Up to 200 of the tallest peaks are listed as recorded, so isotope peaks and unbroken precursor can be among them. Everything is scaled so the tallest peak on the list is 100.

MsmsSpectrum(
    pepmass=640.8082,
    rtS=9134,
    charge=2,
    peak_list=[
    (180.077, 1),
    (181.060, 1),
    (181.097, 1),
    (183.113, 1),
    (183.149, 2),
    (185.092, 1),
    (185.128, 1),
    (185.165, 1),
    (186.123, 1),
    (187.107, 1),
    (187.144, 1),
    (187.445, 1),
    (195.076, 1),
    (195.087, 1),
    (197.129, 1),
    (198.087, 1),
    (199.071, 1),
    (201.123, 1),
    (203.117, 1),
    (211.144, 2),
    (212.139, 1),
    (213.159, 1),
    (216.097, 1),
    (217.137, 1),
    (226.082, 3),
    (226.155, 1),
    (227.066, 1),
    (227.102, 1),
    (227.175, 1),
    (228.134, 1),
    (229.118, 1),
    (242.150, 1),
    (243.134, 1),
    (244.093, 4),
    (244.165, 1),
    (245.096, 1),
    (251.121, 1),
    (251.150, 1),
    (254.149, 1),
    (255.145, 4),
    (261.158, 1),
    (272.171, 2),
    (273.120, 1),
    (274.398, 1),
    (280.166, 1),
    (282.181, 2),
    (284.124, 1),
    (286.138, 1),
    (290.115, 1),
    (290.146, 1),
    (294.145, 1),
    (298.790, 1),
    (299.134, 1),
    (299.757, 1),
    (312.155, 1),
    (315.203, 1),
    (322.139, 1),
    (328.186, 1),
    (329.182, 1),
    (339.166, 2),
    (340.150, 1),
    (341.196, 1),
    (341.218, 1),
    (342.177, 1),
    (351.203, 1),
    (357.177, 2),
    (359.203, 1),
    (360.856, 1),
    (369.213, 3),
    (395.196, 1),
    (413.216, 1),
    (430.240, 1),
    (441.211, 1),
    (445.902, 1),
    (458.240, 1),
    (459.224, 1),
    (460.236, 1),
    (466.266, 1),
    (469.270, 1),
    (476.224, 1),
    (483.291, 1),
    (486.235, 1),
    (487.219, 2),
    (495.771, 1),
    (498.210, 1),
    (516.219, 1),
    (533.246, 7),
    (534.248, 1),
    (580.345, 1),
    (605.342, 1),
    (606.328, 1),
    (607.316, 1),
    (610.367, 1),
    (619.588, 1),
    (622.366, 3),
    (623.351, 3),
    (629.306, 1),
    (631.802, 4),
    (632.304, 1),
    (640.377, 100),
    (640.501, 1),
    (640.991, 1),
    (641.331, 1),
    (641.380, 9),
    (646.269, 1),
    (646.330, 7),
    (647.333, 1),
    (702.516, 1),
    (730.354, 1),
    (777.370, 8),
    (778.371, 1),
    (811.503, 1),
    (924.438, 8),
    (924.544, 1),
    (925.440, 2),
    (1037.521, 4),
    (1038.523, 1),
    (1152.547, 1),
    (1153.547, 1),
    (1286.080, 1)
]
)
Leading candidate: QDLFMLGWDR
Confidence: secure
Modifications: none
Molecular formula: C58H85N15O16S
Theoretical neutral mass: 1279.6019 Da
Matched intensity: 29%
Protein match: Sulfide dehydrogenase, flavoprotein subunit (fccB-1, Q8KDN1)
Protein positions: 233-242
Taxon: Chlorobaculum tepidum
Neutral mass: 1279.602 Da
Peak identities: y6 at 777.370, y7 at 924.438, y4 at 533.246, y5 at 646.330, y8 at 1037.521, b2 at 244.093, precursor-18(2+) at 631.802, b2-18 at 226.082, b3 at 357.177, b4-17 at 487.219, y7 M+1 at 925.440, b3-18 at 339.166, y9 at 1152.547, b3-17 at 340.150, b2-17 at 227.066, y6 M+1 at 778.371, a2 at 216.097, y5 M+1 at 647.333, y3 at 476.224, y8 M+1 at 1038.523, y4 M+1 at 534.248, y4-17 at 516.219, precursor-18(2+) M+1 at 632.304, b4-18 at 486.235, y2-17 at 273.120, internal DL-28 at 201.123, y2 at 290.146, a3 at 329.182, y5-17 at 629.306, b6-18 at 730.354, y9 M+1 at 1153.547, internal DL at 229.118, internal LF at 261.158, b2 M+1 at 245.096

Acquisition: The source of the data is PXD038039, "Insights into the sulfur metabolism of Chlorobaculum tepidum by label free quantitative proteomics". Organism of origin: Chlorobaculum tepidum TLS. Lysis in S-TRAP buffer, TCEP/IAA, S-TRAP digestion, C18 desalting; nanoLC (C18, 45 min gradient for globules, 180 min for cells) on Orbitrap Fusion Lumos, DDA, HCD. Conditions of this sample: material: whole cell lysate; time: 20 hours post incubation. Digestion of the proteins employed trypsin. The spectra were recorded with HCD fragmentation.